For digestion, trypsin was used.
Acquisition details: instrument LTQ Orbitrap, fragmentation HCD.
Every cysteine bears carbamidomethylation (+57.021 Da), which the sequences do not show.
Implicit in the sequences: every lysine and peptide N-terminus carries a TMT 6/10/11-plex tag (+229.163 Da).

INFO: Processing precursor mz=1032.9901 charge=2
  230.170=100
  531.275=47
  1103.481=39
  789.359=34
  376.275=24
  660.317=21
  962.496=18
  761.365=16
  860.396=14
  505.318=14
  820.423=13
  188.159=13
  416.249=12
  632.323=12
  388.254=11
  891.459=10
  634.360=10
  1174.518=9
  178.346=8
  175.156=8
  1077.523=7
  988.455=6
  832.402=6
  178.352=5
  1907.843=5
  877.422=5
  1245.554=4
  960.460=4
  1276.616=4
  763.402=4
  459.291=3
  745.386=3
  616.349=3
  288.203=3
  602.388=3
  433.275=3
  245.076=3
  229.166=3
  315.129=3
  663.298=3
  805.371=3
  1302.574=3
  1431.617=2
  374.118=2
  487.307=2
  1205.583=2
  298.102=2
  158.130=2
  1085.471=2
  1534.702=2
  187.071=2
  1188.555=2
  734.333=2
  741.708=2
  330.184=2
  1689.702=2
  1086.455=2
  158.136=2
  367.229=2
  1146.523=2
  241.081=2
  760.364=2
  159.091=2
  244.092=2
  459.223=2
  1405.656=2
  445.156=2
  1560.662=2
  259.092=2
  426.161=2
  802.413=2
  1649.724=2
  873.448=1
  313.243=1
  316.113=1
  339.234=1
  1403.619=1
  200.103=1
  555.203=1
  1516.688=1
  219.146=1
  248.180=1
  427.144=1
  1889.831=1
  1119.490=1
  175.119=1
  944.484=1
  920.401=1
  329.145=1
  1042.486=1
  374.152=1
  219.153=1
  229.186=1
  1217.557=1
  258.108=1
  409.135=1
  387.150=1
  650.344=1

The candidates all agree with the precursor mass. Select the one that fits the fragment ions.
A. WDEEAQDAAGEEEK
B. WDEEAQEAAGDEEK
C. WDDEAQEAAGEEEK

Option: A; peptide: WDEEAQDAAGEEEK.

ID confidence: very high
Fragment annotation: immonium W 159.09; internal DA 187.07; internal AQ 200.10; intact tag 230.17; internal EE-H2O 241.08; internal QD 244.09; internal DE 245.08; internal DAA 258.11; internal EE 259.09; internal GEE-H2O 298.10; internal AQD 315.13; internal GEE 316.11; internal EAQ 329.15; internal DEE 374.12; y1 376.28; internal AGEE 387.15; a1 388.25; b1 416.25; internal DEEA 445.16; y2-H2O 487.31; y2 505.32; b2 531.28; y3-H2O 616.35; a3 632.32; y3 634.36; b3 660.32; y4-H2O 745.39; a4 761.37; y4 763.40; b4 789.36; y5-H2O 802.41; y5 820.42; a5 832.40; b5 860.40; y6-H2O 873.45; y6 891.46; y7-H2O 944.48; a6 960.46; y7 962.50; b6 988.46; y8 1077.52; b7-H2O 1085.47; b7-NH3 1086.46; b7 1103.48; a8 1146.52; b8 1174.52; y9-NH3 1188.56; y9 1205.58; a9 1217.56; b9 1245.55; y10 1276.62; b10 1302.57; a11 1403.62; y11 1405.66; b11 1431.62; y12-H2O 1516.69; y12 1534.70; b12 1560.66; y13 1649.72; b13 1689.70